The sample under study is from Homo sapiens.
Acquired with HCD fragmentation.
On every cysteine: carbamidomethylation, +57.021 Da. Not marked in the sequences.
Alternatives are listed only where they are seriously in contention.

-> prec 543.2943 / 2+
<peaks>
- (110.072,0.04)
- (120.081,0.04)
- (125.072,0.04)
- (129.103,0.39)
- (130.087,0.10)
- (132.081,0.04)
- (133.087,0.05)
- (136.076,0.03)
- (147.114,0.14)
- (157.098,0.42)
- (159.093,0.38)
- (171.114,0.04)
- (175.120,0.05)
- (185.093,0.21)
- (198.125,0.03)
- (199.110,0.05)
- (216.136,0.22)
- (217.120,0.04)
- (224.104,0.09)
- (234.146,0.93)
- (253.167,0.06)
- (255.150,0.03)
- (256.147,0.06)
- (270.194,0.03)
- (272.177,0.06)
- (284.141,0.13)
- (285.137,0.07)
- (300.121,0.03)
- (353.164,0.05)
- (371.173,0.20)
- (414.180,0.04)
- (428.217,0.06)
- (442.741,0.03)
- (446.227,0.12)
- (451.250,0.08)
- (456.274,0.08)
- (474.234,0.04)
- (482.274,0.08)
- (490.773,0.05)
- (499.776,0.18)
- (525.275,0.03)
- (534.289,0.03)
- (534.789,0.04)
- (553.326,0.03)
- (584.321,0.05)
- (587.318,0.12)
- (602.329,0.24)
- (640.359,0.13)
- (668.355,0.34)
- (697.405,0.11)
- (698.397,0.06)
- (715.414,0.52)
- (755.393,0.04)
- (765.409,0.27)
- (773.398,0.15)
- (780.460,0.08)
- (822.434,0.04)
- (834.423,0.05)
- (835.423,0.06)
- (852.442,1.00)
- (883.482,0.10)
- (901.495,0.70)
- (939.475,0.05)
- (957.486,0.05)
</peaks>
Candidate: SPWIRPDSK
Conf.: 0.99
Monoisotopic mass: 1084.5665 Da | Intensity explained: 81% | Taxon: Homo sapiens | Neutral mass: 1084.574 Da | Residues the ladder does not order: P6-D7
Fragment matches: y1-H2O (129.10), y1-NH3 (130.09), y1 (147.11), a2 (157.10), imm(W) (159.09), b2 (185.09), y2-H2O (216.14), y2-NH3 (217.12), y2 (234.15), int PW-CO (256.15), int IR (270.19), int PW (284.14), int PDS (300.12), b3-H2O (353.16), b3 (371.17), y4-H2O (428.22), y7-NH3++ (442.74), y4 (446.23), y7++ (451.25), int WIR (456.27), int IRPD (482.27), y8-H2O++ (490.77), y8++ (499.78), precursor-H2O++ (534.29), precursor-H2O++ isotope (534.79), int PWIR (553.33), y5-H2O (584.32), y5 (602.33), b5 (640.36), y6-H2O (697.41), y6 (715.41), int PWIRPD (765.41), b7-H2O (834.42), b7-NH3 (835.42), b7 (852.44), y7-H2O (883.48), y7 (901.50), b8 (939.48)